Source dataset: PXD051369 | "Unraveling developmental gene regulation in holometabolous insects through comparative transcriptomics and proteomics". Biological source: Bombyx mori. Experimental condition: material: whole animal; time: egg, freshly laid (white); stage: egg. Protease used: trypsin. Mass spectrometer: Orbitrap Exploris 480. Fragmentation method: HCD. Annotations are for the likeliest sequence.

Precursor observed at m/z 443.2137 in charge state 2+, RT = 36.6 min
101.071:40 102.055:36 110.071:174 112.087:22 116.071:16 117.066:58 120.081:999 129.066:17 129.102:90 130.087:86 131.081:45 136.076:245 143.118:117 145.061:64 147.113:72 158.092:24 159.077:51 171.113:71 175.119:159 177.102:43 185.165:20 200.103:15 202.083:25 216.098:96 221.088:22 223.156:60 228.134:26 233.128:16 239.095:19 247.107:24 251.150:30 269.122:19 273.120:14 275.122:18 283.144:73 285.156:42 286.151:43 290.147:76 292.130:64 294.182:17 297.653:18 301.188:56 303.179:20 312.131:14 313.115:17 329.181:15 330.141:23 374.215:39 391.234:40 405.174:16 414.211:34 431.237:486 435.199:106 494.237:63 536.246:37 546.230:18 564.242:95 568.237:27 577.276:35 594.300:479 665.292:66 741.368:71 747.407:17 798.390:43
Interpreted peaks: 175.119: y1 +R; 303.179: y2 +Q; 374.215: y3 +A; 431.237: y4 +G; 594.300: y5 +Y; 297.653: y5 2+; 741.368: y6 +F; 798.390: y7 +G; 145.061: b2 +SG; 292.130: b3 +F; 158.092: y1-NH3; 286.151: y2-NH3; 414.211: y4-NH3; 577.276: y5-NH3; 117.066: a2; 129.066: int GA; 200.103: int AQ; 101.071: Imm-Q; 112.087: Imm-R-NH3; 120.081: Imm-F; 136.076: Imm-Y
ID: SGFYGAQR
Confidence: 0.99
Modified residues: none
Formula: C39H56N12O12
Precursor error: -1.4 ppm
Intensity explained: 60%
Bonds covered: 7 of 7
Species: Bombyx mori
Order not fixed by the main ion series: none
Probable co-eluting peptide: RYDEPPYDDR (3+), giving 290.147: y2; 405.174: y3; 435.199: b3; 564.242: b4; 568.237: y4; 665.292: y5